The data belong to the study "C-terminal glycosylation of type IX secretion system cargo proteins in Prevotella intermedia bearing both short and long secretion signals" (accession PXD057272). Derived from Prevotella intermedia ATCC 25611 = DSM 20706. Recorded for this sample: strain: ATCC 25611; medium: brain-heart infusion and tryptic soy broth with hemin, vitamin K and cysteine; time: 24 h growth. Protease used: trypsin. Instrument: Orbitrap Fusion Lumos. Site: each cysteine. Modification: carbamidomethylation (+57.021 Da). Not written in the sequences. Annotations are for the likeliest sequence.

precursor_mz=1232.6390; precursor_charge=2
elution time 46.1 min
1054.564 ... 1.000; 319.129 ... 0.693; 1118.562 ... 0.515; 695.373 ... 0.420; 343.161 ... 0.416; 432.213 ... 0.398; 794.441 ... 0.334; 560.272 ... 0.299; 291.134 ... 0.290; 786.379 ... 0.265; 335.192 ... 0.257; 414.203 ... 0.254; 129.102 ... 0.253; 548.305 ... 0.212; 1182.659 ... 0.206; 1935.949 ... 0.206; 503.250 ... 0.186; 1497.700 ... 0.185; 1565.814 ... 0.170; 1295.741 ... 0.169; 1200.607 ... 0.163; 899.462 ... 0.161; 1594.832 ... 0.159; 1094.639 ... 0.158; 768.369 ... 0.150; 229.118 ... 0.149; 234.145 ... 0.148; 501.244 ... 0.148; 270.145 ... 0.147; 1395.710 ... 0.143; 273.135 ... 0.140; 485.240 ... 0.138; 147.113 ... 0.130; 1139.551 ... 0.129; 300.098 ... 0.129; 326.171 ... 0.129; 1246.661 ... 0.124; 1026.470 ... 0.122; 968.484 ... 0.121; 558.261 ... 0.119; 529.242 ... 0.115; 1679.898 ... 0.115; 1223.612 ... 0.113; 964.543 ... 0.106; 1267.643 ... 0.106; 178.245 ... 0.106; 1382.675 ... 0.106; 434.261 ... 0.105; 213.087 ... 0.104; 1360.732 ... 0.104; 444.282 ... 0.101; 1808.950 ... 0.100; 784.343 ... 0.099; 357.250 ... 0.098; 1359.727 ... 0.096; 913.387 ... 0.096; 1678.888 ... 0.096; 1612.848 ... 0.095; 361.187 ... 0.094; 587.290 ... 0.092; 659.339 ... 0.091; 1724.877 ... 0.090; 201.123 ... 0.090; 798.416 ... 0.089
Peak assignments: y1 +K 147.11, y2 +S 234.15, y3 +T 335.19, y4 +V 434.26, y5 +N 548.31, y6 +F 695.37, y7 +V 794.44, y9 +AV 964.54, y13 1395.71, y15 +GL 1565.81, y16 +L 1678.89, b2 +VE 229.12, b3 +N 343.16, b4 +W 529.24, b6 +KE 786.38, b7 +L 899.46, y1-H2O 129.10, b6-H2O 768.37, a2 201.12, a4 501.24, int(VFN) 361.19, y16 isotope 1679.90
Peptide candidates: {"VENWKELGLNSETAVVFNVTSK": "near certain, 99%"}
PTMs: none
Molecular formula: C110H174N28O36
Theoretical neutral mass: 2463.2646 Da
Intensity explained: 34%
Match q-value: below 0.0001
Protein match: Phosphoenolpyruvate carboxykinase (ATP) (pckA, A0A2D3L7E1)
Taxon: Prevotella intermedia
Neutral mass: 2463.263 Da
Residues whose order the peaks leave open: V1-E2, K5-E6, G8-L9, N10-T13, A14-V15
Apparently also in the isolation window: ISSLEPDLIDDKLIEYCAQSR (2+, m/z 1233.11): y6 784.34, y7 913.39, y8 1026.47, y9 1139.55, y10 1267.64, y11 1382.68, y12 1497.70, y16 1935.95